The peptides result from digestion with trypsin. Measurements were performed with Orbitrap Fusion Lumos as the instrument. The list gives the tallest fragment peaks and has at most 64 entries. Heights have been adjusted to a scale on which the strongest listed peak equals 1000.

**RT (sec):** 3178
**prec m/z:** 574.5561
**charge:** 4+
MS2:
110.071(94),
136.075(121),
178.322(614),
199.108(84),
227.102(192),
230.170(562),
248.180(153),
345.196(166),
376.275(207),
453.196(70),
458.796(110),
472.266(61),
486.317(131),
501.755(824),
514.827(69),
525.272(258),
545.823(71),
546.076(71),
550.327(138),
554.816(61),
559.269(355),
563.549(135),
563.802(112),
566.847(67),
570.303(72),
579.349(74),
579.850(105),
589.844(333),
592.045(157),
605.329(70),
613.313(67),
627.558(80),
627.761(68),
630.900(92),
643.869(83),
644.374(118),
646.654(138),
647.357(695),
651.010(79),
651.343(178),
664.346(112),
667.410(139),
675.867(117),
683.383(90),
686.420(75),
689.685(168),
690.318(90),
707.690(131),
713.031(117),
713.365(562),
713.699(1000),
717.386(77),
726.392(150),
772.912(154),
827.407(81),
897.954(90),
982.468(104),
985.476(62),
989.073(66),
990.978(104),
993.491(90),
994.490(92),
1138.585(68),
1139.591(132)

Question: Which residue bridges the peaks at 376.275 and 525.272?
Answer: A difference of 148.997 is observed; it matches cysteine (C) with methylthio (MMTS) blocking, residue mass 148.997.

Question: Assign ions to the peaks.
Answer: 376.275 is y1 +K[TMT6plex]; 525.272 is y2 +C[Methylthio]; 501.755 is y6^2; 559.269 is y7^2 +D; 690.318 is y9^2 +FD; 613.313 is y11^3 +TK[TMT6plex]; 651.010 is y12^3 +I; 345.196 is b1 +[TMT6plex]-D; 458.796 is b4^2 +ITK[TMT6plex]; 589.844 is b6^2 +FD; 647.357 is b7^2 +D; 675.867 is b8^2 +G; 726.392 is b9^2 +T; 664.346 is y3-NH3; 827.407 is y4-NH3; 985.476 is y6-NH3; 717.386 is b9-H2O^2; 570.303 is precursor-NH3^4; 136.075 is imm Y; 230.170 is tag ion; 651.343 is y12^3 isotope

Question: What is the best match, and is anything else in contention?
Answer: [TMT6plex]-DITK[TMT6plex]FDDGTYRC[Methylthio]K[TMT6plex]
Est. probability: 0.99

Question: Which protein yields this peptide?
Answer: Titin (Ttn, A2ASS6), residues 33419 to 33431.

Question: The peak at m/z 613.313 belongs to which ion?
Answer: Peak m/z 613.313 -> y11^3: the last 11 residues (TKFDDGTYRCK), charge 3+.

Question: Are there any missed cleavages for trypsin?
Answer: Missed sites: 2, after K4 and R11.

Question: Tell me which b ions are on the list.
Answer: b1, b4, b6, b7, b8 and b9.